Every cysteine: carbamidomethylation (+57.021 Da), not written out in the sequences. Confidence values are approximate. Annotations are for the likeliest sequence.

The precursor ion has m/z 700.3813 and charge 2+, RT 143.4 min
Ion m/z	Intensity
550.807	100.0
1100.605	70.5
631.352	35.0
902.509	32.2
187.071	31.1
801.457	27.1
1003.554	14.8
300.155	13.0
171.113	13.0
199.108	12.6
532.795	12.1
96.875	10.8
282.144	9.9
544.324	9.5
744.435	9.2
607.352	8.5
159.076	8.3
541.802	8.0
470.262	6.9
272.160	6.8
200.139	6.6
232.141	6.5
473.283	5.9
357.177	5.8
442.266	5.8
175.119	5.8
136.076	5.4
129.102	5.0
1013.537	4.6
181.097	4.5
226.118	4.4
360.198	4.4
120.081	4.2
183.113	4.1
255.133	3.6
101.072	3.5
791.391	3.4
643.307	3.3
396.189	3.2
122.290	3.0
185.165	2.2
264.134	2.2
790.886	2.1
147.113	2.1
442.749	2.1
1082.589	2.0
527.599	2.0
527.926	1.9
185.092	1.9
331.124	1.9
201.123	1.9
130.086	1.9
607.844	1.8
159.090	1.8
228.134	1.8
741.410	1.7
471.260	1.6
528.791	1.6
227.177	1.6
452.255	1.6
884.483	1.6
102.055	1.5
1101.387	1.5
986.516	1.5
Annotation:
175.119	y1 +R
232.141	y2 +G
360.198	y3 +Q
473.283	y4 +L
544.324	y5 +A
631.352	y6 +S
744.435	y7 +I
801.457	y8 +G
902.509	y9 +T
1003.554	y10 +T
1100.605	y11 +P
550.807	y11++
607.352	y12++ +L
187.071	b2 +DA
300.155	b3 +L
442.749	y9-H2O++
1082.589	y11-H2O
541.802	y11-H2O++
282.144	b3-H2O
159.076	a2
272.160	a3
171.113	internal-GI
181.097	internal-PT-H2O
183.113	internal-IS-H2O
199.108	internal-PT
201.123	internal-IS
357.177	internal-PTTG
470.262	internal-PTTGI
101.072	Imm-Q
Peptide candidates:
1. DALPTTGISALQGR (confidence 99%)
Modified residues: none | Theoretical neutral mass: 1398.7467 Da | Matched intensity: 80% | Bonds covered: 12 of 13 | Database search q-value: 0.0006

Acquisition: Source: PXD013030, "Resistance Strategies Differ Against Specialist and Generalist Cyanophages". Sample conditions: organism: Synechococcus; treatment: cyanophage infection. Proteolytic enzyme: trypsin. Instrument: Q Exactive; fragmentation: HCD.